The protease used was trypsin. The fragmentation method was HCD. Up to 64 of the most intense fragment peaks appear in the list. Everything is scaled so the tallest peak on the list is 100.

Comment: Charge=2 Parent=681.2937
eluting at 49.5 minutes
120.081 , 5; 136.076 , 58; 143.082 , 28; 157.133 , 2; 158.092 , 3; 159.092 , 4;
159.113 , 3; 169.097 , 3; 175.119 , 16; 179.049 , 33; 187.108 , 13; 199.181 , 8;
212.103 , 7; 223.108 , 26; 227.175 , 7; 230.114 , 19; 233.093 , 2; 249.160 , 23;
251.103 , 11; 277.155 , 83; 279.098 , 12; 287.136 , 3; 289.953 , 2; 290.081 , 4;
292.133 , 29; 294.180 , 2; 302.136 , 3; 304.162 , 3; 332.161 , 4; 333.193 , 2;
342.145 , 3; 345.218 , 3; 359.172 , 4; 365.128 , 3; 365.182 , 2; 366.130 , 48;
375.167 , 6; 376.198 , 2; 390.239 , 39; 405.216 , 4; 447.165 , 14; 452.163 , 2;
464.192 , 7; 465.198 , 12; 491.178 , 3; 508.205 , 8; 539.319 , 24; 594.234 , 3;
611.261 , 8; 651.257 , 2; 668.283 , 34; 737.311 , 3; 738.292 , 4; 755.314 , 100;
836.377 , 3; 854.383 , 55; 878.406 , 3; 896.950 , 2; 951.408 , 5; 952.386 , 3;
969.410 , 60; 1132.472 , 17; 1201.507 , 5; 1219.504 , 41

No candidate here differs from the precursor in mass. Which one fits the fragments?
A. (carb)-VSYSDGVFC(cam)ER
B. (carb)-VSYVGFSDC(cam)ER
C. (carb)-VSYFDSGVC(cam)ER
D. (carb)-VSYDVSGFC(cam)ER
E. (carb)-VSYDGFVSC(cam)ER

D. Matched b and y ions by option: 9 for A, 8 for B, 8 for C, 13 for D and 10 for E.

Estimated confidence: confident
Matched peaks: {"175.12": "y1+", "304.16": "y2+", "464.19": "y3+", "611.26": "y4+", "668.28": "y5+", "755.31": "y6+", "854.38": "y7+", "969.41": "y8+", "1132.47": "y9+", "1219.50": "y10+", "143.08": "b1+", "230.11": "b2+", "508.21": "b4+", "158.09": "y1-NH3+", "287.14": "y2-NH3+", "447.17": "y3-NH3+", "594.23": "y4-NH3+", "651.26": "y5-NH3+", "737.31": "y6-H2O+", "738.29": "y6-NH3+", "836.38": "y7-H2O+", "951.41": "y8-H2O+", "952.39": "y8-NH3+", "212.10": "b2-H2O+", "375.17": "b3-H2O+", "365.18": "a3+", "159.11": "int. VS-CO", "169.10": "int. VS-H2O", "187.11": "int. VS", "223.11": "int. SY-CO", "233.09": "int. SY-H2O", "251.10": "int. SY", "279.10": "int. YD", "290.08": "int. C(cam)E", "302.14": "int. DVS", "365.13": "int. GFC(cam)", "366.13": "int. SYD", "452.16": "int. SGFC(cam)", "465.20": "int. SYDV", "120.08": "immonium F", "136.08": "immonium Y"}